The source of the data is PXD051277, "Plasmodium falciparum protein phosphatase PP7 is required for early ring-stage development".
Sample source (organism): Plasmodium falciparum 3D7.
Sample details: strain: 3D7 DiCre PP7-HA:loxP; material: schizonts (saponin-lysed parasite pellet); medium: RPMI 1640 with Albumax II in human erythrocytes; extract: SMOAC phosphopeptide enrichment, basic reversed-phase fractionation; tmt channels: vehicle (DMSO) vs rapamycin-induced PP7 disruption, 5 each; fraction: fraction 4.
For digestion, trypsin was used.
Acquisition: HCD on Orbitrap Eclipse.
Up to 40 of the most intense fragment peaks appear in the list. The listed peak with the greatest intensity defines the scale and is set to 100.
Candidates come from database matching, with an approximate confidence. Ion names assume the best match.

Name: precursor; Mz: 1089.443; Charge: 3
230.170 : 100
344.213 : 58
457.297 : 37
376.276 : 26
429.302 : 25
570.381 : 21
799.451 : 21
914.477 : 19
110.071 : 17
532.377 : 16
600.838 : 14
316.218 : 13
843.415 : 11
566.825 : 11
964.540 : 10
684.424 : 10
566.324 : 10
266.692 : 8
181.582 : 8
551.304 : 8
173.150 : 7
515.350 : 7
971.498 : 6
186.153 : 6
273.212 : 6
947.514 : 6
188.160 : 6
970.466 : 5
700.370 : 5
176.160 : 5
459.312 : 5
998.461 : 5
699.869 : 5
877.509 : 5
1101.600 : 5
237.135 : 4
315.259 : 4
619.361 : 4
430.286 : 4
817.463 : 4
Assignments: 110.07 (immonium H), 230.17 (whole tag), 237.14 (int. VH), 266.69 (y2(2+)), 316.22 (a1), 344.21 (b1), 376.28 (y1), 429.30 (a2), 457.30 (b2), 515.35 (y2-NH3), 532.38 (y2), 570.38 (b3), 684.42 (b4), 799.45 (b5), 877.51 (y5-CH4SO), 914.48 (b6), 971.50 (b7)
First choice: [+229.1629]-NILNDDGSS[+79.9663]DGNDT[+79.9663]DVHS[+79.9663]M[+15.9949]FDRK[+229.1629] (25%); alternatively [+229.1629]-NILNDDGS[+79.9663]S[+79.9663]DGNDTDVHS[+79.9663]M[+15.9949]FDRK[+229.1629] (25%); alternatively [+229.1629]-NILNDDGS[+79.9663]S[+79.9663]DGNDT[+79.9663]DVHSM[+15.9949]FDRK[+229.1629] (20%); alternatively [+229.1629]-NILNDDGS[+79.9663]SDGNDT[+79.9663]DVHS[+79.9663]M[+15.9949]FDRK[+229.1629] (15%)
The doubt is over which residue is modified.